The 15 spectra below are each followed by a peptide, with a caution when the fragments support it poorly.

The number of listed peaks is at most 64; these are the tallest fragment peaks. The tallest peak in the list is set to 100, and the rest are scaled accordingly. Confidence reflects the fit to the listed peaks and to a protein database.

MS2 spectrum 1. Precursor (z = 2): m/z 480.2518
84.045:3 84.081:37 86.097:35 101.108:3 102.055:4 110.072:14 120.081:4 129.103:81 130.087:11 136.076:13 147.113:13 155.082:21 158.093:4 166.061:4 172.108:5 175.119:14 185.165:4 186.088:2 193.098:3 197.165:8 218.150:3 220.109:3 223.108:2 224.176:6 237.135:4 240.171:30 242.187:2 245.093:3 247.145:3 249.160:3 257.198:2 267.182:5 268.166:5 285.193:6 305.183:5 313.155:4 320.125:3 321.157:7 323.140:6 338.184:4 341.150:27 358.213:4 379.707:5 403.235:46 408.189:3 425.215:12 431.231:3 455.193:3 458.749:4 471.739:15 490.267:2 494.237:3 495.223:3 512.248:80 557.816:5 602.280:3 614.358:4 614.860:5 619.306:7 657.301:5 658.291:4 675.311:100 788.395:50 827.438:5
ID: unidentified

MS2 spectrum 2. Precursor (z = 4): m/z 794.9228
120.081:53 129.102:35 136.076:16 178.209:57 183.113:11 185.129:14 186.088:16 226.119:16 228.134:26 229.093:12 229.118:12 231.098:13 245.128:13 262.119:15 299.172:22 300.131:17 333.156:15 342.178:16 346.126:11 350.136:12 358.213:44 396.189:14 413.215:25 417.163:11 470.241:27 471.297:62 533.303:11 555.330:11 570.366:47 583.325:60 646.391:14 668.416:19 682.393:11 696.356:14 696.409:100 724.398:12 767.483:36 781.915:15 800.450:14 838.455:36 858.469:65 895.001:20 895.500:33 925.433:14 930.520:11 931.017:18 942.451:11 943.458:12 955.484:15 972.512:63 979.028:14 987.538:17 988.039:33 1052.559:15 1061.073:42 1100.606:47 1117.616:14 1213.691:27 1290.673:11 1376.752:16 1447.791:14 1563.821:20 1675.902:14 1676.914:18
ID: no peptide assigned

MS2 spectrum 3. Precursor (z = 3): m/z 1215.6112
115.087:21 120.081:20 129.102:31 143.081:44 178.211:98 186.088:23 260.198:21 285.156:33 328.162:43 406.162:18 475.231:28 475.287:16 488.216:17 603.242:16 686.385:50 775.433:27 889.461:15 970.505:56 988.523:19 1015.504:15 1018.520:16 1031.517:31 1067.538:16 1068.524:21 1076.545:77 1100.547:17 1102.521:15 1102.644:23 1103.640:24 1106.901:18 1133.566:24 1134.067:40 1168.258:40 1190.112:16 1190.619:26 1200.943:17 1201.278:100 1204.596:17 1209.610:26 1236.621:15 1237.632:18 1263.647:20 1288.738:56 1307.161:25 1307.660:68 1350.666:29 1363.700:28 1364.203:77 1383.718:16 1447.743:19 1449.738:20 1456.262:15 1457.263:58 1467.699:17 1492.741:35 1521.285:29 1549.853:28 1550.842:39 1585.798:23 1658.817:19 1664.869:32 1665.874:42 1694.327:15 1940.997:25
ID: no confident match

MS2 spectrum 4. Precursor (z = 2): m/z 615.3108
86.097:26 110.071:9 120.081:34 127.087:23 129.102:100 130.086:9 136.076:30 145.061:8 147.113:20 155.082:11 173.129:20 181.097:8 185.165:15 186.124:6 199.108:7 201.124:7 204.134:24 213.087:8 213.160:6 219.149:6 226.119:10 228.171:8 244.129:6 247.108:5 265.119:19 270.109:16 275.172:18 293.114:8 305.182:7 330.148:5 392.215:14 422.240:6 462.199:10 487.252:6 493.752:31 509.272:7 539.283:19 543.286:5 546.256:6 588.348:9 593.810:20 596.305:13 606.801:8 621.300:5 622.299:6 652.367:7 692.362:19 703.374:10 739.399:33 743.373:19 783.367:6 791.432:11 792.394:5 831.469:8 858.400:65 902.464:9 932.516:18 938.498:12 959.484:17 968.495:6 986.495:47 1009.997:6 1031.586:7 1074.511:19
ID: [Acetyl]-TVKDFSSFAGK at M+1, probability 90%
Backbone bonds with an ion: 10 of 10
Matched peaks: 147.113 y1; 204.134 y2; 275.172 y3; 422.240 y4; 509.272 y5; 596.305 y6; 743.373 y7; 858.400 y8; 986.495 y9; 493.752 y9(2+); 543.286 y10(2+); 129.102 y1-H2O; 130.086 y1-NH3; 186.124 y2-H2O; 120.081 Imm-F

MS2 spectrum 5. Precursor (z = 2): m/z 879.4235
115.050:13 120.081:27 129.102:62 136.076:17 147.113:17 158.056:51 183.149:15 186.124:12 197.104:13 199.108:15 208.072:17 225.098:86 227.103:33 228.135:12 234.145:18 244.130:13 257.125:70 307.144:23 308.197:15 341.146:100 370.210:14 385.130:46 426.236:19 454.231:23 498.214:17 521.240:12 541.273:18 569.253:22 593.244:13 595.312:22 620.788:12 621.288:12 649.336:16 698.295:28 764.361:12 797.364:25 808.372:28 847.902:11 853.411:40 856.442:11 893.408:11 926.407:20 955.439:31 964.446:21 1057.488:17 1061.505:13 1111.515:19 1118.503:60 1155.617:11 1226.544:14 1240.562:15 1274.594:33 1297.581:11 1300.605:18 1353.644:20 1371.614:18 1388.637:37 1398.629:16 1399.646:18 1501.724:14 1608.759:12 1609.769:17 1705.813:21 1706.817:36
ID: [Acetyl]-N[Deamidated]VLNGVYFSKDEDSK, probability 70%; else [Acetyl]-NVLNGVYFSKDEDSK at M+1, probability 20%
Either deamidation, or the instrument picked a heavier isotope.
Matched peaks (top candidate): 147.113 y1; 234.145 y2; 593.244 y5; 808.372 y7; 955.439 y8; 1118.503 y9; 1274.594 y11; 1388.637 y12; 1501.724 y13; 129.102 y1-H2O; 1371.614 y12-NH3; 797.364 b14-H2O(2+); 120.081 Imm-F; 136.076 Imm-Y

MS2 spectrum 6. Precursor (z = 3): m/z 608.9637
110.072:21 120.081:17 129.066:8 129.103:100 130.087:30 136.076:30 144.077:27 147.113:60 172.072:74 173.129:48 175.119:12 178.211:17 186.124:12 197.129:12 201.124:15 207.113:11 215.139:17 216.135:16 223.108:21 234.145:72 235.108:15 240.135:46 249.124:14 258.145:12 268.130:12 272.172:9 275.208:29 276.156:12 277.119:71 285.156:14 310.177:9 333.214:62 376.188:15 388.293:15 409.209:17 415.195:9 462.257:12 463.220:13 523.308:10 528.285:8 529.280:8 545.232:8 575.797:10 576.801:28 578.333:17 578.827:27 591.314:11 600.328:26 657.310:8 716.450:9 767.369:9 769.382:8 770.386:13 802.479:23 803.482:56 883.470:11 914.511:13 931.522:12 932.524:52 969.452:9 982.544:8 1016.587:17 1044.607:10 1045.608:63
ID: unknown

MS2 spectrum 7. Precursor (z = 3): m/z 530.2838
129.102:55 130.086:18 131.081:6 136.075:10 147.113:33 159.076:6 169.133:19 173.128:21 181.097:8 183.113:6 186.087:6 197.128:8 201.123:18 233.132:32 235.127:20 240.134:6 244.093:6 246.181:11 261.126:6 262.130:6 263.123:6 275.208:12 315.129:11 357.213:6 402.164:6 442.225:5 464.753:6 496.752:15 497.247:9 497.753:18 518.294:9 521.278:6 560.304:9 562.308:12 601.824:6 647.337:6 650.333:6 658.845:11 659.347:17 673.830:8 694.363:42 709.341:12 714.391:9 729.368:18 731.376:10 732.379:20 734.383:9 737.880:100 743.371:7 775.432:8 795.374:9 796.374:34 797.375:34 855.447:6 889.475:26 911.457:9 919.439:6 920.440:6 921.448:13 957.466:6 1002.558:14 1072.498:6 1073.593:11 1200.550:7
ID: not identified

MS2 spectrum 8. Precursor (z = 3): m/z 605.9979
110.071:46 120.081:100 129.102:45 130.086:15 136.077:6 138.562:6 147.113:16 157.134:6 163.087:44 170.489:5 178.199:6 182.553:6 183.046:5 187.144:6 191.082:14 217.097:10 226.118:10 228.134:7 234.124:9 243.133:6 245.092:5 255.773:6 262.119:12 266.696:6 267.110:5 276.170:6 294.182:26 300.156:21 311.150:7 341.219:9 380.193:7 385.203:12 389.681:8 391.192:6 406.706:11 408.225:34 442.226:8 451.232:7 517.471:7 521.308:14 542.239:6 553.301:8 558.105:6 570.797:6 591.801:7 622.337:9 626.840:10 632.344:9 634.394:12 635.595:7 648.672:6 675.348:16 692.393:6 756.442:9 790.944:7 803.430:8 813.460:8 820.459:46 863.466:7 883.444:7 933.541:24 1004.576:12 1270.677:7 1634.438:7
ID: [Acetyl]-FN[Deamidated]KLEHALGELINFK, probability 85%
Backbone bonds with an ion: 12 of 14
Matched peaks: 147.113 y1; 294.182 y2; 408.225 y3; 521.308 y4; 634.394 y5; 820.459 y7; 933.541 y8; 1004.576 y9; 1270.677 y11; 692.393 y12(2+); 756.442 y13(2+); 675.348 b5; 406.706 b6(2+); 883.444 b7; 442.226 b7(2+); 591.801 b10(2+); 129.102 y1-H2O; 130.086 y1-NH3; 276.170 y2-H2O; 391.192 y3-NH3; 803.430 y7-NH3; 626.840 y11-H2O(2+); 228.134 internal IN; 234.124 internal NF-CO; 243.133 internal LE; 262.119 internal NF; 267.110 internal EH; 300.156 internal LGE; 341.219 internal LIN; 380.193 internal LEH; 451.232 internal LEHA; 110.071 Imm-H; 120.081 Imm-F

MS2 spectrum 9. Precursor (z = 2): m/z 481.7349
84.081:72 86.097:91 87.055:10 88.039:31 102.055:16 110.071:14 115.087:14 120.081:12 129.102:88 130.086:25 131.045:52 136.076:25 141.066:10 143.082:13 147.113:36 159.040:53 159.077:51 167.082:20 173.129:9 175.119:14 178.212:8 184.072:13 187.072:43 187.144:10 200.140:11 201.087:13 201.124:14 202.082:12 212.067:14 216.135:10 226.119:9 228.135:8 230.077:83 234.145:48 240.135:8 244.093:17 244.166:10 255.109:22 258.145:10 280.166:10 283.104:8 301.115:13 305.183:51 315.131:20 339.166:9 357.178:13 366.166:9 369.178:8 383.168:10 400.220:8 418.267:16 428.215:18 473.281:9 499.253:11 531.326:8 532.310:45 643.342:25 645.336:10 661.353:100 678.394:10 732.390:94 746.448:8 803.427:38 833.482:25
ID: [Acetyl]-DAAENIASK at M+2, probability 90%
Backbone bonds with an ion: 8 of 8
Matched peaks: 147.113 y1; 234.145 y2; 305.183 y3; 418.267 y4; 532.310 y5; 661.353 y6; 732.390 y7; 803.427 y8; 129.102 y1-H2O; 130.086 y1-NH3; 216.135 y2-H2O; 201.124 y4-NH3(2+); 258.145 y5-NH3(2+); 643.342 y6-H2O; 201.087 a2; 315.131 internal AEN; 339.166 internal ENI-H2O; 357.178 internal ENI; 428.215 internal AENI; 84.081 Imm-K-NH3; 86.097 Imm-L/I; 87.055 Imm-N; 88.039 Imm-D; 102.055 Imm-E

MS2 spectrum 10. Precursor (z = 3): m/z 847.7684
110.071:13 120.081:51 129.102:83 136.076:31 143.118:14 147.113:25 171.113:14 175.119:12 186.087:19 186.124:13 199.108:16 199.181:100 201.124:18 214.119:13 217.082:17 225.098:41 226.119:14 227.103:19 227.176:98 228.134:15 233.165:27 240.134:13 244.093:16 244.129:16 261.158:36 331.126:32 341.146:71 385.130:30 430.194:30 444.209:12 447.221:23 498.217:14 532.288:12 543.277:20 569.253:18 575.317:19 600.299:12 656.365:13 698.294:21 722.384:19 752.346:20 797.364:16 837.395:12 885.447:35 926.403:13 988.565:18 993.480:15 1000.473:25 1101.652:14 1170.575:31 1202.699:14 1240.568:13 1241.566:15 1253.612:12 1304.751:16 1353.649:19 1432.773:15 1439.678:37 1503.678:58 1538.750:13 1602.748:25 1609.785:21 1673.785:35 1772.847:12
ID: ILISENVVAVGEM[Oxidation]GLDYFKADNK, probability 99%
Backbone bonds with an ion: 14 of 22
Matched peaks: 147.113 y1; 261.158 y2; 447.221 y4; 575.317 y5; 722.384 y6; 885.447 y7; 1000.473 y8; 1170.575 y10; 1503.678 y13; 752.346 y13(2+); 1602.748 y14; 1673.785 y15; 837.395 y15(2+); 1772.847 y16; 993.480 y18(2+); 227.176 b2; 129.102 y1-H2O; 244.129 y2-NH3; 430.194 y4-NH3; 1253.612 y11-CH4SO; 1439.678 y13-CH4SO; 1538.750 y14-CH4SO; 1609.785 y15-CH4SO; 199.181 a2; 143.118 internal VA-CO; 171.113 internal VA; 186.124 internal NV-CO; 201.124 internal IS; 214.119 internal NV; 217.082 internal SE; 228.134 internal AVG; 244.093 internal EN; 331.126 internal SEN; 444.209 internal ISEN; 120.081 Imm-F; 136.076 Imm-Y

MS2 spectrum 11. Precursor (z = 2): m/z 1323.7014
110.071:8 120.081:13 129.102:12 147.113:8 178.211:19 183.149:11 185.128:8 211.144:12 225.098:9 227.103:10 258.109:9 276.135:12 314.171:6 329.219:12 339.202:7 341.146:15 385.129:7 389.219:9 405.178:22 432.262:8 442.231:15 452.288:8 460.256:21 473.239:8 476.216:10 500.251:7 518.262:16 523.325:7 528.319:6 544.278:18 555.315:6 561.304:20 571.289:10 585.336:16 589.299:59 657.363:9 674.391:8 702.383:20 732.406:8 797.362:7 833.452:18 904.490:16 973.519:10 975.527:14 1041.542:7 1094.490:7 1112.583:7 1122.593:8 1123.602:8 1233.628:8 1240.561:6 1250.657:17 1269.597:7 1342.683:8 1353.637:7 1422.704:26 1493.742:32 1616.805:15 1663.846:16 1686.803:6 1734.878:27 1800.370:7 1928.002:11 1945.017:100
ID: no peptide assigned

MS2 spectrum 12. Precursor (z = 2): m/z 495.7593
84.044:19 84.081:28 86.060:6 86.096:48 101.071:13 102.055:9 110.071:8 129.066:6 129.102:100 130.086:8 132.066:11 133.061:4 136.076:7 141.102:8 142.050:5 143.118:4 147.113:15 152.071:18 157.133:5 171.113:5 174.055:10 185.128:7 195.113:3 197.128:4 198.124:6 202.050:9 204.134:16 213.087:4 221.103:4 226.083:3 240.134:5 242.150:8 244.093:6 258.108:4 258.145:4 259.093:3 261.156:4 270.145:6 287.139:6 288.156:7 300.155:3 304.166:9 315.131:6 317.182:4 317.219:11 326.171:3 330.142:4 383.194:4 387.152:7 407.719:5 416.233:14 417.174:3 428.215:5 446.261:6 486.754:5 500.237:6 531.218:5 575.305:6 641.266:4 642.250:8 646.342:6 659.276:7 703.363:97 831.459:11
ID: no confident match

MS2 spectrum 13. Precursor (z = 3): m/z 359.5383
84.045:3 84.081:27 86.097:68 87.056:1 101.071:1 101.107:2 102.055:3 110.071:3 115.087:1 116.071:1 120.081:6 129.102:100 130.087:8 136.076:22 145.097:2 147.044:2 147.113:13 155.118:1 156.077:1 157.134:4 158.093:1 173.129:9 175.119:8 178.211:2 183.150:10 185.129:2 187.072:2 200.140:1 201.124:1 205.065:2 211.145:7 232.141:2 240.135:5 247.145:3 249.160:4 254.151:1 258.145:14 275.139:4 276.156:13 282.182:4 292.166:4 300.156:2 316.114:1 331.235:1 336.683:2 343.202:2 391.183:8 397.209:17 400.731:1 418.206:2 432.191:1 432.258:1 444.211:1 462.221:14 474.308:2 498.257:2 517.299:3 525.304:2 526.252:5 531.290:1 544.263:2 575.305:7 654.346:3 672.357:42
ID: unidentified

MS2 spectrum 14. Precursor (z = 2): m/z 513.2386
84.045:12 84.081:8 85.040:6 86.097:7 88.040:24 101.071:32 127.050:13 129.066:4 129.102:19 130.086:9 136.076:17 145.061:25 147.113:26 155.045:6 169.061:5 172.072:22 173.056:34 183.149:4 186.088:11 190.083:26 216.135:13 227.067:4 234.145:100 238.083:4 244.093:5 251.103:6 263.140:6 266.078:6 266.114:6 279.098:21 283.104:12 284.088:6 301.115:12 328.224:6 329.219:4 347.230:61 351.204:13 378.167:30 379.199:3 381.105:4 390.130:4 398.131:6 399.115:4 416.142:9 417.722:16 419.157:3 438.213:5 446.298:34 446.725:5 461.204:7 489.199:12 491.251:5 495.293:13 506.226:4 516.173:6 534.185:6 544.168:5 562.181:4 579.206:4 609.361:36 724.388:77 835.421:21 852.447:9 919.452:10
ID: [Acetyl]-SDGN[Deamidated]YVTVK, probability 55%; else [Acetyl]-SDGNYVTVK at M+1, probability 35%
Either deamidation, or the instrument picked a heavier isotope.
Matched peaks (top candidate): 147.113 y1; 347.230 y3; 446.298 y4; 609.361 y5; 724.388 y6; 129.102 y1-H2O; 130.086 y1-NH3; 329.219 y3-H2O; 227.067 b2-H2O; 284.088 b3-H2O; 399.115 b4-H2O; 562.181 b5-H2O; 378.167 internal N[Deamidated]YV; 84.081 Imm-K-NH3; 88.040 Imm-D; 136.076 Imm-Y

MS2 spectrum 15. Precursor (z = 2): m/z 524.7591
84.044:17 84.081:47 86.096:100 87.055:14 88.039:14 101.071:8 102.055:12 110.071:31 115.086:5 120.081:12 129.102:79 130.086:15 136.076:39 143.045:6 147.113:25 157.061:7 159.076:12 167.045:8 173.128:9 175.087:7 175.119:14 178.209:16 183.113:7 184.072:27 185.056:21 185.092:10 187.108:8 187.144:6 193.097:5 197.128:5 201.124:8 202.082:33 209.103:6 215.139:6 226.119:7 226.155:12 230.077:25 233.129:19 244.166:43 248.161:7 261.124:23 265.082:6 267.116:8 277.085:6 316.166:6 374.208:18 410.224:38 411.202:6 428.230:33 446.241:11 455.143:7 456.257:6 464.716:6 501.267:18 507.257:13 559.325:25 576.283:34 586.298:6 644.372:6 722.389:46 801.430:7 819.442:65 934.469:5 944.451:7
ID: NDPYLW[Oxidation]PK, probability 99%
Backbone bonds with an ion: 7 of 7
Matched peaks: 147.113 y1; 244.166 y2; 446.241 y3; 559.325 y4; 722.389 y5; 819.442 y6; 410.224 y6(2+); 934.469 y7; 230.077 b2; 129.102 y1-H2O; 130.086 y1-NH3; 226.155 y2-H2O; 428.230 y3-H2O; 87.055 a1; 202.082 a2; 233.129 internal PY-CO; 261.124 internal PY; 316.166 internal LW[Oxidation]; 374.208 internal PYL; 576.283 internal PYLW[Oxidation]; 84.081 Imm-K-NH3; 86.096 Imm-L/I; 88.039 Imm-D; 136.076 Imm-Y

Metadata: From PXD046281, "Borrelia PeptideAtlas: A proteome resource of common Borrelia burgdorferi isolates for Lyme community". Sample organism: Borreliella burgdorferi. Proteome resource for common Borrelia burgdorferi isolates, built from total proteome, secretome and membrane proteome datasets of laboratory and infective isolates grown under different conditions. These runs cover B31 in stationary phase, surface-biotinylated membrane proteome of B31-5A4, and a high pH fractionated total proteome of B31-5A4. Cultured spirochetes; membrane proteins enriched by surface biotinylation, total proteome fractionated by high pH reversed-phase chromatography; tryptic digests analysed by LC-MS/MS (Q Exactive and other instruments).